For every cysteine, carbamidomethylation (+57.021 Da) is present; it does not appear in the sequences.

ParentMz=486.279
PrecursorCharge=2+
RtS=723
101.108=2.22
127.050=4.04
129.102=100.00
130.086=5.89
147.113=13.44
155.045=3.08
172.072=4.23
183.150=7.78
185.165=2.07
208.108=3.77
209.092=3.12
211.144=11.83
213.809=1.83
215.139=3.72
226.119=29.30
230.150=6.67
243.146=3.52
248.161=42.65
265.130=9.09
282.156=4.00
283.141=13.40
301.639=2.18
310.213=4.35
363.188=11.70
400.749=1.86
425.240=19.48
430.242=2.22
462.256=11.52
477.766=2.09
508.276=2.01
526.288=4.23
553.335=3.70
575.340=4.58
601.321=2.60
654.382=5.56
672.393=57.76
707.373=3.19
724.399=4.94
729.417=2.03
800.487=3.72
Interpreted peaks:
y1 +K: 147.113
y2 +T: 248.161
y3 +D: 363.188
y4 +V: 462.256
y5 +I: 575.340
y6 +P: 672.393
y7 +K: 800.487
y7^2+: 400.749
b2 +GN: 172.072
b7: 724.399
y1-18: 129.102
y1-17: 130.086
y2-18: 230.150
y6-18: 654.382
b2-17: 155.045
b3-18: 282.156
b3-17: 283.141
b7-17: 707.373
precursor-17^2+: 477.766
PI-28 internal: 183.150
PI internal: 211.144
NK internal: 243.146
PIV internal: 310.213
PIVD internal: 425.240
PIVDT internal: 526.288
immonium K: 101.108
Call: GNKPIVDTK
Estimated confidence: 99%
Modifications: none; Molecular formula: C42H74N12O14; Calculated monoisotopic mass: 970.5447 Da; Matched intensity: 83%; Cleavages seen: 7 of 8; Order taken from the database: G1-N2

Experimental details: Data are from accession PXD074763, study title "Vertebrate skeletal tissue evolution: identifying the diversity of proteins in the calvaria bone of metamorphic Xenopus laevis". The sample was prepared from Xenopus laevis. Peptides were produced with trypsin as the protease. Which instrument and fragmentation? Q Exactive HF-X and HCD.